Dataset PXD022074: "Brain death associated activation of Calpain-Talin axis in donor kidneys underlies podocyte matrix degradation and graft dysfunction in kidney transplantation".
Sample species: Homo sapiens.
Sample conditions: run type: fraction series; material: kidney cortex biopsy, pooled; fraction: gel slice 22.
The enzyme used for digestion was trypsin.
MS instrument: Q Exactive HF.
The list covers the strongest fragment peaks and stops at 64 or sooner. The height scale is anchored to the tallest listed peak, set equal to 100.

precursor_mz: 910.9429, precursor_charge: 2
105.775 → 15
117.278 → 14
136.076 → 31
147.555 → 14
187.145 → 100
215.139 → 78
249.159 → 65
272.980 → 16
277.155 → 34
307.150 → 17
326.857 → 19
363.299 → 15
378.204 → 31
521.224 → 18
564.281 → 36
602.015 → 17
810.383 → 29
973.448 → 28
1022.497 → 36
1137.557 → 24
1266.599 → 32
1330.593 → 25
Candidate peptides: {"TIYLEDIYVM(+15.99)PEYR": 0.90}
Modified residues: oxidation on M10; Precursor error: +0.6 ppm; Share of listed intensity explained: 77%; Source protein: Thialysine N-epsilon-acetyltransferase (SAT2, Q96F10); Observed mass: 1819.871 Da; Residues the ladder does not order: T1-I2, E5-I7, V9-M10, P11-R14
Marked peaks: imm(Y) at 136.076, a2+ at 187.145, b2+ at 215.139, internal IY-CO at 249.159, internal IY at 277.155, b3+ at 378.204, internal YLED at 521.224, y4+ at 564.281, y6+ at 810.383, y7+ at 973.448, y9-CH4SO+ at 1137.557, y10-CH4SO+ at 1266.599, y10+ at 1330.593